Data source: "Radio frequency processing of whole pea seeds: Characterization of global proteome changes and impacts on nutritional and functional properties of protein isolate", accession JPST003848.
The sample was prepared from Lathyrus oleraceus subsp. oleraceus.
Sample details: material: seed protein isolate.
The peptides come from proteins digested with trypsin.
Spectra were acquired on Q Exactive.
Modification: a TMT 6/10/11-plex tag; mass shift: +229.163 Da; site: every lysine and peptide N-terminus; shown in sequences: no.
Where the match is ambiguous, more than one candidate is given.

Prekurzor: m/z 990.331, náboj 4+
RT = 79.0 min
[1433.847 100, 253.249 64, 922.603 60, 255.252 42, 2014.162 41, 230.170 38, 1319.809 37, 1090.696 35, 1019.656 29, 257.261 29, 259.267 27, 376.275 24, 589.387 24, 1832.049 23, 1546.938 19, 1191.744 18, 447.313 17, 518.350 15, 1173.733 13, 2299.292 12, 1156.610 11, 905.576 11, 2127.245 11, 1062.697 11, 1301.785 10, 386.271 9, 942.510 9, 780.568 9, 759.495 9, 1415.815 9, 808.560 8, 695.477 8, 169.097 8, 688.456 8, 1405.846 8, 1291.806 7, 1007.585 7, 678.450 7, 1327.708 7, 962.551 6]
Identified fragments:
m/z 1433.847: b11
m/z 922.603: b6
m/z 2014.162: y16
m/z 230.170: cleaved tag
m/z 1319.809: b10
m/z 1090.696: b8
m/z 1019.656: b7
m/z 376.275: y1
m/z 589.387: y4
m/z 1832.049: b15
m/z 1546.938: b12
m/z 1191.744: b9
m/z 447.313: y2
m/z 518.350: y3
m/z 1173.733: b9-H2O
m/z 2299.292: y19
m/z 905.576: b6-NH3
m/z 2127.245: y17
m/z 1062.697: a8
m/z 1301.785: b10-H2O
m/z 386.271: b1
m/z 780.568: a5
m/z 759.495: y6
m/z 808.560: b5
m/z 695.477: b4
m/z 169.097: PA internal
m/z 688.456: y5
m/z 1405.846: a11
m/z 1291.806: a10
m/z 1007.585: y16++
m/z 678.450: b4-NH3
Peptide: RIPVINPATQNIIGDIPAATKEDVDVAVAAAK
Confidence: 0.99
Could also be: none found
Mods: only the fixed ones; Chemical formula: C168[13C]12H304N43[15N]3O52; Theoretical neutral mass: 3957.2871 Da; Intensity explained: 76%; Bonds covered: 19 of 31; Protein: Aminoaldehyde dehydrogenase 2, peroxisomal (AMADH2, Q93YB2); Precursor neutral mass: 3957.295 Da